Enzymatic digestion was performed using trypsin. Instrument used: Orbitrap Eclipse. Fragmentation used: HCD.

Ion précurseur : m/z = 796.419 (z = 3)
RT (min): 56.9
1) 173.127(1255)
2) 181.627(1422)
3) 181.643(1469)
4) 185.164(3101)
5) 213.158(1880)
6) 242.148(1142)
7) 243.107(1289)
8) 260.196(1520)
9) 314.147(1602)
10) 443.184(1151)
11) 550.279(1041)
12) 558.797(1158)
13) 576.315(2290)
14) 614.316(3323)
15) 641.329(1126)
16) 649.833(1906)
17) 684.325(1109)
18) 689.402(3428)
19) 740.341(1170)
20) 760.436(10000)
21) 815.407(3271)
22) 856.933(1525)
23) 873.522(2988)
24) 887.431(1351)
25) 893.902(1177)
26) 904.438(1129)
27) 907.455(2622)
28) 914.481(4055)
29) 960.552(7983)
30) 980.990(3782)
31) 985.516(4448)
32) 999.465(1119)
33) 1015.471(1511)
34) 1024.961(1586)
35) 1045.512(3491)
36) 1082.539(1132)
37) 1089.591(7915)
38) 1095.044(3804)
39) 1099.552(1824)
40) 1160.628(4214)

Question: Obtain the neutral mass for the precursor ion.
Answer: 2386.235 Da, from (m/z − 1.00728) × 3.

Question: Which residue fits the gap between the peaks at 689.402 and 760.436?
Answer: The match is alanine (A): gap 71.034, residue mass 71.037.

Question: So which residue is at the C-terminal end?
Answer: Lysine (K).

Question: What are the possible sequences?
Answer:
* VIDKTEEVANQAESIAINAMIK - 0.99

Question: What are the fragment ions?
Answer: a2 185.164 | b2 213.158 | NQ internal 243.107 | y2 260.196 | ANQ internal 314.147 | NQAE internal 443.184 | b10 2+ 550.279 | y5 576.315 | b11 2+ 614.316 | b12 2+ 649.833 | y6 689.402 | y7 760.436 | b7 815.407 | y8 873.522 | y17-NH3 2+ 907.455 | b8 914.481 | y9 960.552 | b9 985.516 | b10-NH3 1082.539 | y10 1089.591 | b10 1099.552 | y11 1160.628

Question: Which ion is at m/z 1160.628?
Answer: The ion at m/z 1160.628 is y11, corresponding to the last 11 residues (AESIAINAMIK), charge 1+.

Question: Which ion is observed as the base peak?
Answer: m/z 760.436 is labelled y7, which refers to the last 7 residues (AINAMIK), charge 1+.